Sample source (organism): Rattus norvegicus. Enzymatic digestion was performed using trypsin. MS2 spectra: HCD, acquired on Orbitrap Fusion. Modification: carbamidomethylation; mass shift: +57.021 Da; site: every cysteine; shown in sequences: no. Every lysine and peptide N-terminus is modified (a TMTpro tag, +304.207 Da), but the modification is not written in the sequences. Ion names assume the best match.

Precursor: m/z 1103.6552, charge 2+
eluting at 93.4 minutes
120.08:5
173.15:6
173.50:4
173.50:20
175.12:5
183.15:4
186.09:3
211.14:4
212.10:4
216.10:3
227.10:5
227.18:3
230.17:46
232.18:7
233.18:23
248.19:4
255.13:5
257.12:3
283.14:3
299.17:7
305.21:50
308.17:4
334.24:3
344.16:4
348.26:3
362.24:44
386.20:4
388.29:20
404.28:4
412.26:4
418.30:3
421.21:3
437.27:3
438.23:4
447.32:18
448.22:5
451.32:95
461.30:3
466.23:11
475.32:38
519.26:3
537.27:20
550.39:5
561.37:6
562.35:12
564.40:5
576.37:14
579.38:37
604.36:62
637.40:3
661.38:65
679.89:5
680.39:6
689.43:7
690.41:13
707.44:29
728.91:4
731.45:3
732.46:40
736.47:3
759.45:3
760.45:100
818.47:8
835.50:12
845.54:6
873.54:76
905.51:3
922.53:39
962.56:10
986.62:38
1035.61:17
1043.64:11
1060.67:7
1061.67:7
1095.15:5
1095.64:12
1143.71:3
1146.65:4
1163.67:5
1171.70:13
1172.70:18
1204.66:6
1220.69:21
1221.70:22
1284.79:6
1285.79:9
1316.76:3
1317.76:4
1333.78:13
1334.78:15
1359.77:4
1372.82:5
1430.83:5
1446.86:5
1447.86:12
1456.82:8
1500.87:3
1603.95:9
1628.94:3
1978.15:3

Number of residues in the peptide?
15 residues in total.

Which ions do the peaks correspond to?
451.32 is y1; 579.38 is y2; 707.44 is y3; 835.50 is y4; 922.53 is y5; 1035.61 is y6; 1163.67 is y7; 1220.69 is y8; 1333.78 is y9; 1446.86 is y10; 362.24 is b1; 475.32 is b2; 604.36 is b3; 661.38 is b4; 760.45 is b5; 873.54 is b6; 986.62 is b7; 1043.64 is b8; 1171.70 is b9; 1284.79 is b10; 561.37 is y2-18; 562.35 is y2-17; 689.43 is y3-18; 690.41 is y3-17; 818.47 is y4-17; 905.51 is y5-17; 1146.65 is y7-17; 1316.76 is y9-17; 334.24 is a1; 447.32 is a2; 576.37 is a3; 732.46 is a5; 845.54 is a6; 1143.71 is a9; 1095.15 is prec-17^2; 186.09 is GQ internal; 216.10 is SQ internal; 227.18 is IL internal; 257.12 is QQ internal; 299.17 is LGQ internal; 344.16 is SQQ internal; 386.20 is GQLS internal; 412.26 is ILGQ internal; 305.21 is cleaved tag; 1095.64 is prec-17^2+i; 1172.70 is b9+i; 1221.70 is y8+i; 1285.79 is b10+i; 1317.76 is y9-17+i; 1334.78 is y9+i

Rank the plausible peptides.
GLEGVILGQLSQQQK
Assignment confidence: firm, 99%
Other possibilities: none found

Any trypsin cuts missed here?
Missed cleavages: none.